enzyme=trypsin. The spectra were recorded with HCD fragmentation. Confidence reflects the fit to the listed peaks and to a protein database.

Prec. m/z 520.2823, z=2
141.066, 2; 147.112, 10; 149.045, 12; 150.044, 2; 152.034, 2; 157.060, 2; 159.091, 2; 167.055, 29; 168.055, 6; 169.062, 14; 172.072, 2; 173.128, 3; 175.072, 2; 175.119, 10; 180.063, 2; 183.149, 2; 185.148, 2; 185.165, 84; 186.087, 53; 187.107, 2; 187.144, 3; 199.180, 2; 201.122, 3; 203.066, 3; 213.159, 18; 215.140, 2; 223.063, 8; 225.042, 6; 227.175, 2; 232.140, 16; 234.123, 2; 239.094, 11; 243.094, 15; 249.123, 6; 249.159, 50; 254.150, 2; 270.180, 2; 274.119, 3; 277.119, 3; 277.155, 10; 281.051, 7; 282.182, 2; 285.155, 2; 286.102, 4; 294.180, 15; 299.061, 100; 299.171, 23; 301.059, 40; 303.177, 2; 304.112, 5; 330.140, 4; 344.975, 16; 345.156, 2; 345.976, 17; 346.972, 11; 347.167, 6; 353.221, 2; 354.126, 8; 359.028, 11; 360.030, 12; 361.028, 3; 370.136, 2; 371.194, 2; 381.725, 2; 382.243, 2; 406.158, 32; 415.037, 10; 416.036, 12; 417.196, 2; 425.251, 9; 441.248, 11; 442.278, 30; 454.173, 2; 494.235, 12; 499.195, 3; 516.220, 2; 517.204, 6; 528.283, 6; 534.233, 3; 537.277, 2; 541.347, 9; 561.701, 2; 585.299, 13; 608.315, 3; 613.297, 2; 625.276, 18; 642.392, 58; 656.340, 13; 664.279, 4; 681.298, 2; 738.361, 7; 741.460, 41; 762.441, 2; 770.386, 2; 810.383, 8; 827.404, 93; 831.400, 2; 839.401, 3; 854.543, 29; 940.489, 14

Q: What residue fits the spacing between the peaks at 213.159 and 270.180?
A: The separation is 57.021, consistent with glycine (G) at residue mass 57.021.

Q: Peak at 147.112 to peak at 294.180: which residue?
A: The match is phenylalanine (F): gap 147.068, residue mass 147.068.

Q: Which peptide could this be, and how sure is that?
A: VIGNAGSFFK
Reliability: 99%

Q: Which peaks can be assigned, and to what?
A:
y1 147.112
a2 185.165
b2 213.159
b3 270.180
y2-NH3 277.155
internal IGN 285.155
y2 294.180
internal NAGS 330.140
y3 441.248
y4 528.283
y5 585.299
y6 656.340
y7 770.386
y8-NH3 810.383
y8 827.404
y9 940.489

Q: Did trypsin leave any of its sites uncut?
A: The peptide contains none.

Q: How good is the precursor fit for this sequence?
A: That is an error of +0.2 ppm, since the calculated m/z is 520.2822.

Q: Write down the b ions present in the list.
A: b2 and b3.

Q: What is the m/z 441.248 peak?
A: The peak at m/z 441.248 is y3: the last 3 residues (FFK), charge 1+.